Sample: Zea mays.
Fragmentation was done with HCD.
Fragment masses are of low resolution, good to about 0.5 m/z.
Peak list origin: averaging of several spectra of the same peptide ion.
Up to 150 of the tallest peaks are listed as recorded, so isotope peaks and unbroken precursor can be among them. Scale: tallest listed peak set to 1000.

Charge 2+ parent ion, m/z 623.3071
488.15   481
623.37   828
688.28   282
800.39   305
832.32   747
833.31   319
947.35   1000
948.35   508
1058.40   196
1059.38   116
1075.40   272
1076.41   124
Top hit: GLQDSGSIESPR (prob. 0.90)
Mods: none; Molecular formula: C50H84N16O21; Monoisotopic mass: 1244.5997 Da; Explained intensity: 78%
Fragment assignments: 947.35 y9+, 832.32 y8+, 948.35 y9+ 13C, 488.15 y4+, 833.31 y8+ 13C, 688.28 y6+, 1075.40 y10+, 1058.40 y10-NH3+, 1076.41 y10+ 13C, 1059.38 y10-NH3+ 13C